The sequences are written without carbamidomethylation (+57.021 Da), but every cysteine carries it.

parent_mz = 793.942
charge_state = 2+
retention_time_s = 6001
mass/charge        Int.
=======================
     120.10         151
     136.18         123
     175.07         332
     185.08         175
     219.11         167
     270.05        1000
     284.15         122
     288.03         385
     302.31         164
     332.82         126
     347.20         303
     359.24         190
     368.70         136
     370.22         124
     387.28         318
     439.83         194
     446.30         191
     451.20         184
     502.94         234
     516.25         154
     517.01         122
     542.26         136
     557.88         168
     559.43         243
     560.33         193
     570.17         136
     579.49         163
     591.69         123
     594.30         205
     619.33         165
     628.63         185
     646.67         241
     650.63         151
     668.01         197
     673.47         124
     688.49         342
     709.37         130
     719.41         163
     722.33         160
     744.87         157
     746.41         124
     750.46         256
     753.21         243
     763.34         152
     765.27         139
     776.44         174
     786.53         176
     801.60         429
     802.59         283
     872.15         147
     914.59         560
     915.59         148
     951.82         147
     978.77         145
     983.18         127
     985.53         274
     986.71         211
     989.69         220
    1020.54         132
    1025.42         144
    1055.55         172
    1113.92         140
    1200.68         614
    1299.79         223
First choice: SSLVSQALLELVGDR
Confidence: secure
Mods: none
Formula: C68H119N19O24
Calculated monoisotopic mass: 1585.8675 Da
Intensity explained: 49%
Cleavages seen: 10 of 14
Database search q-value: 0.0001
Residues the ladder does not order: S2-L3, S5-Q6, G13-R15
Peak assignments: y3 (347.20), y4 (446.30), y5 (559.43), y6 (688.49), y7 (801.60), y8 (914.59), y9 (985.53), y11 (1200.68), y12 (1299.79), y12++ (650.63), y14++ (750.46), b3 (288.03), b4 (387.28), b7 (673.47), b8 (786.53), b3-H2O (270.05), a4 (359.24), b2 or y1 (175.07), y7 13C (802.59), y8 13C (915.59), y9 13C (986.71)

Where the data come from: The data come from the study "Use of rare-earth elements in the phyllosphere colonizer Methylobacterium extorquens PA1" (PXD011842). Species: Methylorubrum extorquens PA1. The proteins were cleaved with trypsin. These are HCD spectra acquired on Orbitrap Fusion. Fragment tolerance: 0.5 m/z.